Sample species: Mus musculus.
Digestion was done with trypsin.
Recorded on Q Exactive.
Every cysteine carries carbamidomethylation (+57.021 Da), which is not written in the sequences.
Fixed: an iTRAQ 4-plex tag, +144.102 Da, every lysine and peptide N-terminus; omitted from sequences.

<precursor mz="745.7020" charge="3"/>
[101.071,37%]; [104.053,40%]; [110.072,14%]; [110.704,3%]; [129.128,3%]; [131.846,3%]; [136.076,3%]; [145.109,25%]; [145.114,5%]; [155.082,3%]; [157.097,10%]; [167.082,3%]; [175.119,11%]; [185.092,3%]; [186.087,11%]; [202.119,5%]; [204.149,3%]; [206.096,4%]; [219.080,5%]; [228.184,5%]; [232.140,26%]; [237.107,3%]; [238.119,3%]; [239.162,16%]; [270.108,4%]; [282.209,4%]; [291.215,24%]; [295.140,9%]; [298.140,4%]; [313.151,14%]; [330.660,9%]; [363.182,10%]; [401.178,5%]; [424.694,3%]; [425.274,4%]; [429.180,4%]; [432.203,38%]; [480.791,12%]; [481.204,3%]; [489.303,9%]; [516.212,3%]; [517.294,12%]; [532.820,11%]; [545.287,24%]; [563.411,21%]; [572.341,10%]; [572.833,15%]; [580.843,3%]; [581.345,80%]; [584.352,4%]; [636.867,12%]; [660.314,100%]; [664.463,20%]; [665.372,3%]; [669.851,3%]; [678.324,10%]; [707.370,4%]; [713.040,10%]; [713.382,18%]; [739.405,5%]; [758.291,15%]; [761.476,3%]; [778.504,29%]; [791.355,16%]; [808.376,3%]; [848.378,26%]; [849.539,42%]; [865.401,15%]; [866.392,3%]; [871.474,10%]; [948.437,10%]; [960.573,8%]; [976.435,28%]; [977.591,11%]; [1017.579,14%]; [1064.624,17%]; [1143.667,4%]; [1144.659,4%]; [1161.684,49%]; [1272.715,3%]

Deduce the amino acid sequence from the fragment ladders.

The precursor at m/z 745.7020, charge 3+, has a neutral mass of 2234.084 Da.

Reading the y ions from the C-terminus, with water plus a proton (19.018) as the start:
y1 291.215: +272.197 = K(+144.10)
y2 563.411: +272.196 = K(+144.10)
y3 664.463: +101.052 = T
y4 778.504: +114.041 = N
y5 849.539: +71.035 = A
y6 977.591: +128.052 = Q
y7 1064.624: +87.033 = S
y8 1161.684: +97.060 = P
Gap between the last y ion and the whole peptide (MH+): 1073.41 = residues not identified by this step

Here is the b series, read from the N-terminus and starting from a proton (1.007):
b1 232.140: +231.133 = S with the terminal +144.10
b2 363.182: +131.042 = M
b(n) 758.291: +395.109 = residues not identified by this step

Across the two ladders, b 758.291 to the complement of y 1161.684: 316.12 = possibly C(+57.02) + R (order not shown)

What the steps support is SM(395.109 Da)(316.12 Da)PSQANTKK; they leave the rest open.

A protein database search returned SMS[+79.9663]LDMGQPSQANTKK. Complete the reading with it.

S[+79.9663]LD accounts for the 395.109 gap (calc. 395.109).
MGQ accounts for the 316.12 gap (calc. 316.121).
Whole peptide: calculated 2234.080 Da, measured 2234.084.

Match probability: 0.99
Ions assigned: 101.071 immonium Q, 104.053 immonium M, 145.109 tag ion, 157.097 internal PS-CO, 167.082 internal PS-H2O, 185.092 internal PS, 186.087 internal GQ, 204.149 a1, 232.140 b1, 282.209 y2²⁺, 291.215 y1, 295.140 internal QPS-H2O, 313.151 internal QPS, 363.182 b2, 401.178 internal SQAN, 425.274 y5²⁺, 432.203 b3-H3PO4, 480.791 y6-NH3²⁺, 489.303 y6²⁺, 532.820 y7²⁺, 545.287 b4-H3PO4, 563.411 y2, 572.341 y8-H2O²⁺, 572.833 y8-NH3²⁺, 581.345 y8²⁺, 636.867 y9-NH3²⁺, 660.314 b5-H3PO4, 664.463 y3, 665.372 y10-NH3²⁺, 713.040 precursor-H3PO4³⁺, 739.405 y11²⁺, 758.291 b5, 761.476 y4-NH3, 778.504 y4, 791.355 b6-H3PO4, 848.378 b7-H3PO4, 849.539 y5, 960.573 y6-NH3, 976.435 b8-H3PO4, 977.591 y6, 1064.624 y7, 1143.667 y8-H2O, 1144.659 y8-NH3, 1161.684 y8, 1272.715 y9-NH3